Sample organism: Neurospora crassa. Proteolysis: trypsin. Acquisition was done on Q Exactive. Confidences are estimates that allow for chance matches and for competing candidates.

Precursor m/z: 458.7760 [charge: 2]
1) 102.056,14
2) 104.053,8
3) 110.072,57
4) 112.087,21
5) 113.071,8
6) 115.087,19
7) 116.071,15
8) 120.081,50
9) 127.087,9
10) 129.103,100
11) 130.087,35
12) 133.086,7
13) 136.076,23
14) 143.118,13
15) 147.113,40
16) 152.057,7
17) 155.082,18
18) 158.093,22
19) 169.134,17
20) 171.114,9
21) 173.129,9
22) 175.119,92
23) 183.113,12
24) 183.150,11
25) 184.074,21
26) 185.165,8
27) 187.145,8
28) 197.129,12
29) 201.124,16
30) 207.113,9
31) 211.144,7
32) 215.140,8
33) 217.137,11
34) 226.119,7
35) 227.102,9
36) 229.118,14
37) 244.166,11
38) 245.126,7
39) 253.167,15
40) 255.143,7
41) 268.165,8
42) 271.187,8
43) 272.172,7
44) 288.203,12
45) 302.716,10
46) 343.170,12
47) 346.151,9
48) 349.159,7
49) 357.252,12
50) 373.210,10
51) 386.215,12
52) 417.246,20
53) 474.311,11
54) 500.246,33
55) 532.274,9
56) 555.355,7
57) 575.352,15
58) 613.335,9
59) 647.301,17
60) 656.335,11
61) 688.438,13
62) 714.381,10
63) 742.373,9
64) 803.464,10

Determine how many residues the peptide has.
Length: 8 residues.

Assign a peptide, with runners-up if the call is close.
1. LDLTLVSR (confidence 0.99)

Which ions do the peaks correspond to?
y1 175.119, y4 474.311, y5 575.352, y6 688.438, y7 803.464, b2 229.118, y1-17 158.093, y2-17 245.126, a2 201.124, imm R-17 112.087

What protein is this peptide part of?
fumarate reductase (NADH) (NCU02580, Q7SHN7), residues 105 to 112.

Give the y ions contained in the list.
y1, y4, y5, y6 and y7.